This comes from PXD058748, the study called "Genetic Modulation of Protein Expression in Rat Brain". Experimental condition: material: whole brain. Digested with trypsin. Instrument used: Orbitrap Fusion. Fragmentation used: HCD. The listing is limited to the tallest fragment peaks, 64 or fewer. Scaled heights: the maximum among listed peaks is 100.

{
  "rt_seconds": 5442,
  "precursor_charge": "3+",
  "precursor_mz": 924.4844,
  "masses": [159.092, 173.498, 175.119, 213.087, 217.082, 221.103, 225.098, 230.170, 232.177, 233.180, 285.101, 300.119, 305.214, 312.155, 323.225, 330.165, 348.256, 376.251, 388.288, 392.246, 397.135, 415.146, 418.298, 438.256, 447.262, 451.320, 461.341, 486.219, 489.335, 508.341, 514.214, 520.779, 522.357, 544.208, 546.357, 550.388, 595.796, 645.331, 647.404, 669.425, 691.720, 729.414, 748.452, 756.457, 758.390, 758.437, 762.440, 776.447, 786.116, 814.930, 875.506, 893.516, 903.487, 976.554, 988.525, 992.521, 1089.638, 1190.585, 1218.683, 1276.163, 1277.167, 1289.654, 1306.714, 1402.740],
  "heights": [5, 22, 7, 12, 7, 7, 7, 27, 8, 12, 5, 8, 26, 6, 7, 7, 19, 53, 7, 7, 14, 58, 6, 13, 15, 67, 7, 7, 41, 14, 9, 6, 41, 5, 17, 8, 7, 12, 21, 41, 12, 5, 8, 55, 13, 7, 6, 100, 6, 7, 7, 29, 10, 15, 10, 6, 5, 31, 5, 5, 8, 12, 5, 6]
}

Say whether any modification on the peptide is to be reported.
Yes. To be listed: a TMTpro tag on the N-terminus, oxidation on M15 and a TMTpro tag on K20.

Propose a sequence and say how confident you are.
[TMTpro]-AIGTEPDSDVLSEIM[Oxidation]HSFAK[TMTpro]
Est. probability: 0.99

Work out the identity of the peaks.
213.087	internal PD
217.082	internal SE
225.098	internal HS
285.101	internal M[Oxidation]H
300.119	internal PDS
305.214	intact tag
312.155	internal LSE-H2O
330.165	internal LSE
348.256	a1
376.251	b1
415.146	internal PDSD
438.256	y5-H2O^2
447.262	y5^2
451.320	y1
461.341	a2
489.335	b2
514.214	internal PDSDV
520.779	y6^2
522.357	y2
546.357	b3
647.404	b4
669.425	y3
748.452	a5
756.457	y4
758.437	b5-H2O
776.447	b5
875.506	y5-H2O
893.516	y5
976.554	y6-CH4SO
988.525	b7
1089.638	y7-CH4SO
1190.585	b9
1218.683	y8-CH4SO
1289.654	b10
1402.740	b11

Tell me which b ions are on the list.
b1, b2, b3, b4, b5, b7, b9, b10 and b11.

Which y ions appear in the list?
y1, y2, y3, y4, y5 and y6.